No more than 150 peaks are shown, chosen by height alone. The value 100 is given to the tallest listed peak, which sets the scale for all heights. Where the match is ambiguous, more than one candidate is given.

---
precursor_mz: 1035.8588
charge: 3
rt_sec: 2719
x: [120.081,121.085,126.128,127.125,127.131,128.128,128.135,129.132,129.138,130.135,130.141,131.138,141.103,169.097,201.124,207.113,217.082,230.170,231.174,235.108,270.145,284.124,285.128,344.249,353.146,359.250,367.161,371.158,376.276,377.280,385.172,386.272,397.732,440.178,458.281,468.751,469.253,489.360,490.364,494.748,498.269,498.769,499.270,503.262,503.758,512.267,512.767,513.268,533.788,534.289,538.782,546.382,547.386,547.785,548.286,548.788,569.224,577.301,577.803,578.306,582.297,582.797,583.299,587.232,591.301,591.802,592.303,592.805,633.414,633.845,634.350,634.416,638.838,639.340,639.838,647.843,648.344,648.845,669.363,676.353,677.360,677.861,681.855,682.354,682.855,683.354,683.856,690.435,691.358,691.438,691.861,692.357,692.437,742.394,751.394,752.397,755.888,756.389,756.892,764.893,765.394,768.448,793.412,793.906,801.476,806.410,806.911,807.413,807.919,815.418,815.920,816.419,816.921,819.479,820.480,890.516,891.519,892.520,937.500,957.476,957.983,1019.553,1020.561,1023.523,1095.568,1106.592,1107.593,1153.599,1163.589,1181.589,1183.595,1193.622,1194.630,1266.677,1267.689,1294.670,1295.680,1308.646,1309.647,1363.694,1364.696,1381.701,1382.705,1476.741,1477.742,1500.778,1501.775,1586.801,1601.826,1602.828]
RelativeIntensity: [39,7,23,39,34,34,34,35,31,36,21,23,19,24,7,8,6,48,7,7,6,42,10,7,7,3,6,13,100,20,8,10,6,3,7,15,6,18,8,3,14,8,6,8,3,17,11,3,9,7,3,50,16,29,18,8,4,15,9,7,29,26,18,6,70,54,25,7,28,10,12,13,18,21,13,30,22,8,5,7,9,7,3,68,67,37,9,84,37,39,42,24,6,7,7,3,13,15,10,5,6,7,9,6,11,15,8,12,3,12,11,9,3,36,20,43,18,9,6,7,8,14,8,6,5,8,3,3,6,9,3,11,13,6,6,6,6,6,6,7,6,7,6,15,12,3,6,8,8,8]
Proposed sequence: (tmt)-RYC(cam)INSASLSFTPADSSEAEGSGIK(tmt)
Estimated confidence: 99%
Chemical formula: C127[13C]8H215N33[15N]2O46S
Theoretical neutral mass: 3104.5490 Da
Matched intensity: 88%
Cleavages seen: 20 of 24
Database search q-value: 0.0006
Source protein: Methionine-R-sulfoxide reductase B3, mitochondrial (Msrb3, Q8BU85)
Neutral mass: 3104.555 Da
Peaks accounted for: 376.276 is y(1); 489.360 is y(2); 546.382 is y(3); 633.414 is y(4); 690.435 is y(5); 819.479 is y(6); 890.516 is y(7); 1019.553 is y(8); 1106.592 is y(9); 1193.622 is y(10); 1308.646 is y(11); 1476.741 is y(13); 386.272 is b(1); 468.751 is b(5)++; 1023.523 is b(6); 512.267 is b(6)++; 547.785 is b(7)++; 1181.589 is b(8); 591.301 is b(8)++; 1294.670 is b(9); 647.843 is b(9)++; 1381.701 is b(10); 691.358 is b(10)++; 764.893 is b(11)++; 815.418 is b(12)++; 359.250 is y(1)-NH3; 503.262 is b(6)-H2O++; 538.782 is b(7)-H2O++; 1163.589 is b(8)-H2O; 582.297 is b(8)-H2O++; 638.838 is b(9)-H2O++; 1363.694 is b(10)-H2O; 682.354 is b(10)-H2O++; 755.888 is b(11)-H2O++; 806.410 is b(12)-H2O++; 1153.599 is a(8); 1266.677 is a(9); 141.103 is PA-CO internal; 169.097 is PA internal; 201.124 is SL internal; 207.113 is SF-CO internal; 217.082 is SE internal; 235.108 is SF internal; 270.145 is TPA internal; 284.124 is PAD internal; 371.158 is PADS internal; 385.172 is TPAD internal; 587.232 is PADSSE internal; 120.081 is immonium F; 230.170 is whole tag; 126.128 is tag reporter; 127.125 is tag reporter; 127.131 is tag reporter; 128.128 is tag reporter; 128.135 is tag reporter; 129.132 is tag reporter; 129.138 is tag reporter; 130.135 is tag reporter; 130.141 is tag reporter; 131.138 is tag reporter; 121.085 is immonium F iso1; 231.174 is whole tag iso1; 285.128 is PAD internal iso1; 377.280 is y(1) iso1; 469.253 is b(5)++ iso1; 490.364 is y(2) iso1; 512.767 is b(6)++ iso1; 513.268 is b(6)++ iso2; 547.386 is y(3) iso1; 548.286 is b(7)++ iso1; 548.788 is b(7)++ iso2; 582.797 is b(8)-H2O++ iso1; 583.299 is b(8)-H2O++ iso2; 591.802 is b(8)++ iso1; 592.303 is b(8)++ iso2; 592.805 is b(8)++ iso3; 634.416 is y(4) iso1; 639.340 is b(9)-H2O++ iso1; 639.838 is b(9)-H2O++ iso2; 648.344 is b(9)++ iso1; 648.845 is b(9)++ iso2; 682.855 is b(10)-H2O++ iso1; 683.354 is b(10)-H2O++ iso2; 683.856 is b(10)-H2O++ iso3; 691.438 is y(5) iso1; 691.861 is b(10)++ iso1; 692.357 is b(10)++ iso2; 692.437 is y(5) iso2; 756.389 is b(11)-H2O++ iso1; 756.892 is b(11)-H2O++ iso2; 765.394 is b(11)++ iso1; 806.911 is b(12)-H2O++ iso1; 807.413 is b(12)-H2O++ iso2; 807.919 is b(12)-H2O++ iso3; 815.920 is b(12)++ iso1; 816.419 is b(12)++ iso2; 816.921 is b(12)++ iso3; 820.480 is y(6) iso1; 891.519 is y(7) iso1; 892.520 is y(7) iso2; 1020.561 is y(8) iso1; 1107.593 is y(9) iso1; 1194.630 is y(10) iso1; 1267.689 is a(9) iso1; 1295.680 is b(9) iso1; 1309.647 is y(11) iso1; 1364.696 is b(10)-H2O iso1; 1382.705 is b(10) iso1; 1477.742 is y(13) iso1

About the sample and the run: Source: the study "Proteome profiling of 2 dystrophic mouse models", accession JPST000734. This sample is of Mus musculus origin. Experimental condition: strain: C57BL/6 background; material: tibialis anterior muscle; health: mixed: healthy and Duchenne muscular dystrophy models; time: 16 weeks of age; multiplexed genotypes: wild type, mdx, mdx52 (3 mice each); fraction: IEF fraction 72. The proteins had been digested by trypsin. Spectra were acquired by HCD fragmentation; the instrument was Q Exactive.